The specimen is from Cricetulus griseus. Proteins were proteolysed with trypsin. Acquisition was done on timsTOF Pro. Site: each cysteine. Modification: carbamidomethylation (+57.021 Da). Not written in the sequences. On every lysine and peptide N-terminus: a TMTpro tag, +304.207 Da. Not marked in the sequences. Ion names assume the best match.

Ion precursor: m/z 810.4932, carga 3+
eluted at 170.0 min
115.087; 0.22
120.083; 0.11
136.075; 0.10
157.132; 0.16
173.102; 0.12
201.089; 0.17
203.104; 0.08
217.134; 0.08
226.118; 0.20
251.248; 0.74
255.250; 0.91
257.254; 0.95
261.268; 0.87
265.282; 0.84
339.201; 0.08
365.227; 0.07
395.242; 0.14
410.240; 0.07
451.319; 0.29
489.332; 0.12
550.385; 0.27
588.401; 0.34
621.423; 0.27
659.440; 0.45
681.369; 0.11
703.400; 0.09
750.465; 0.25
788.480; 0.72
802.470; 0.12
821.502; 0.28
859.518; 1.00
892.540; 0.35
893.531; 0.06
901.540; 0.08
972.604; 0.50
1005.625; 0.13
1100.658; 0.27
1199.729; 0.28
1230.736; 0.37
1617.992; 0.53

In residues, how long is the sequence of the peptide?
The peptide is 18 residues long.

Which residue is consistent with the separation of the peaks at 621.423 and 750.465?
Delta = 129.042; match: glutamate (E) (residue mass 129.043).

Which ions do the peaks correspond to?
m/z 451.319: y1
m/z 550.385: y2
m/z 621.423: y3
m/z 750.465: y4
m/z 821.502: y5
m/z 892.540: y6
m/z 1005.625: y7
m/z 1230.736: y9
m/z 489.332: b2
m/z 588.401: b3
m/z 659.440: b4
m/z 788.480: b5
m/z 859.518: b6
m/z 972.604: b7
m/z 1100.658: b8
m/z 1199.729: b9
m/z 226.118: internal-PQ
m/z 339.201: internal-PQL
m/z 410.240: internal-PQLA

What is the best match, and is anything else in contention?
ALVAEALQVPQLAAEAVK - almost certain

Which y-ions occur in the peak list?
y1, y2, y3, y4, y5, y6, y7 and y9.

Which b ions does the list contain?
b2, b3, b4, b5, b6, b7, b8 and b9.